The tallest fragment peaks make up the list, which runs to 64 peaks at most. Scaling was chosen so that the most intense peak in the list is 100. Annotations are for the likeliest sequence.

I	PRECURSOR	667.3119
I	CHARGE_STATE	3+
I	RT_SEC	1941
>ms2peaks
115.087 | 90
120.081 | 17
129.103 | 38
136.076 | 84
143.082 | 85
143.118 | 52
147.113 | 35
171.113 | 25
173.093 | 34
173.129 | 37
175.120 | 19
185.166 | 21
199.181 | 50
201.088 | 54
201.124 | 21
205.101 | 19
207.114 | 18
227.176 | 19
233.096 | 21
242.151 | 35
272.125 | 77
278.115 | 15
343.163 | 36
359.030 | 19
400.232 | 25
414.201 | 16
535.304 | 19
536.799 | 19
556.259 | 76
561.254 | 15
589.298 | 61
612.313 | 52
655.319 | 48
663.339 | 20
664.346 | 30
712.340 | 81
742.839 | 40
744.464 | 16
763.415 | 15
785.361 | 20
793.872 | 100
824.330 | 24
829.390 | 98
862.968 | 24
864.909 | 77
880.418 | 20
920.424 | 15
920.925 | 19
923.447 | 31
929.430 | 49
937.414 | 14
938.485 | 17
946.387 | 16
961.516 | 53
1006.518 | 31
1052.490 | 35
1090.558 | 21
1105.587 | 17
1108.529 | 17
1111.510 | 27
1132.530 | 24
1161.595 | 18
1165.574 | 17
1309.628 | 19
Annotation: 147.113 (y1); 535.304 (y4); 664.346 (y5); 763.415 (y6); 923.447 (y7); 1052.490 (y8); 1165.574 (y9); 1309.628 (y11); 655.319 (y11^2+); 712.340 (y12^2+); 793.872 (y13^2+); 829.390 (y14^2+); 864.909 (y15^2+); 929.430 (y16^2+); 143.082 (b2); 272.125 (b3); 343.163 (b4); 414.201 (b5); 129.103 (y1-H2O); 785.361 (y13-NH3^2+); 920.424 (y16-H2O^2+); 920.925 (y16-NH3^2+); 115.087 (a2); 173.093 (int(AE-CO)); 173.129 (int(SL-CO)); 201.088 (int(AE)); 201.124 (int(SL)); 205.101 (int(TM-CO)); 233.096 (int(TM)); 278.115 (int(YN)); 136.076 (imm. Y)
Best candidate: AAEAAYNGSLEC[Carbamidomethyl]VETMRK [0.99]
PTMs: carbamidomethylation on C12; Calculated mass: 1998.9139 Da; Matched intensity: 59%; Cleavages seen: 13 of 17; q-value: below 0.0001
Likely co-fragmented peptide: GIAEGC[Carbamidomethyl]ANSILVK, charge 2, m/z 666.35; its peaks: 171.113 (b2); 242.151 (b3); 744.464 (y7); 961.516 (y9); 1090.558 (y10); 1161.595 (y11)

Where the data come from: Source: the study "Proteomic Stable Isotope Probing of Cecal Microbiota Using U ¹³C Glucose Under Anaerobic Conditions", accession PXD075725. The sample: organism: mouse cecal microbiota; treatment: 100% U-13C glucose labelling; medium: deoxygenated M9 medium with 0.3 g/L sodium thioglycolate; setting: anaerobic incubation. Digestion enzyme: trypsin. Setup: Orbitrap Fusion Lumos, HCD.